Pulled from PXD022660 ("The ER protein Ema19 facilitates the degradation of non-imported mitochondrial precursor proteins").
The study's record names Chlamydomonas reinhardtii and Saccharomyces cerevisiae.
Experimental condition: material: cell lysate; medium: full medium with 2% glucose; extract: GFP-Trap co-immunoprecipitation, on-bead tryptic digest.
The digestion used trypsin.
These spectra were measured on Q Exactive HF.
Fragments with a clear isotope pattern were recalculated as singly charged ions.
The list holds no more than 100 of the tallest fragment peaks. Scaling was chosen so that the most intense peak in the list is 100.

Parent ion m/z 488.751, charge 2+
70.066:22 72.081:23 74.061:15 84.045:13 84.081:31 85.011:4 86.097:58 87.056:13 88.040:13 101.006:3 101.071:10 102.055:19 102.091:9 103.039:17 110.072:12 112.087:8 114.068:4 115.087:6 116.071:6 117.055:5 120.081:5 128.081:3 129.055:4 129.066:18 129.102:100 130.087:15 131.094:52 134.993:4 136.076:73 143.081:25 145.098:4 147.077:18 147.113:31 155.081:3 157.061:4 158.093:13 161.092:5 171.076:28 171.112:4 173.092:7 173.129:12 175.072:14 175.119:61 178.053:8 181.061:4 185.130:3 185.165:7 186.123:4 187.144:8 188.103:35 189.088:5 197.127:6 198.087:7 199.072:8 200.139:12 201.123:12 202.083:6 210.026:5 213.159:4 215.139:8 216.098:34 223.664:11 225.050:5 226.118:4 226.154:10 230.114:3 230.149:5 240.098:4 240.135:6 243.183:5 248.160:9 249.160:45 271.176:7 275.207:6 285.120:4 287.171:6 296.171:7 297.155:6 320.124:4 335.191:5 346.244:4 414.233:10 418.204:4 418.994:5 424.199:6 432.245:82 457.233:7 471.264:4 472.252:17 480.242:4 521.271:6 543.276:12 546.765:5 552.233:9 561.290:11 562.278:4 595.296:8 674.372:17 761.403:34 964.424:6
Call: NTSLEPSTK - 99%
Elemental formula: C40H69N11O17
Backbone bonds with an ion: 7 of 8
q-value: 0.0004
Protein: rRNA biogenesis protein RRP5 (RRP5, Q05022)
Protein positions: 221-229
Taxon: Saccharomyces cerevisiae
Peak labels: 70.066 = Imm-P; 74.061 = Imm-T; 84.045 = Imm-E-18; 84.081 = Imm-K-17; 86.097 = Imm-L/I; 87.056 = a1; 102.055 = Imm-E; 129.102 = y1-18; 130.087 = y1-17; 147.113 = y1; 188.103 = a2; 198.087 = b2-18; 199.072 = b2-17; 216.098 = b2; 230.149 = y2-18; 248.160 = y2; 285.120 = b3-18; 335.191 = y3; 414.233 = y4-18; 432.245 = y4; 480.242 = precursor-17^2+; 543.276 = y5-18; 561.290 = y5; 674.372 = y6; 761.403 = y7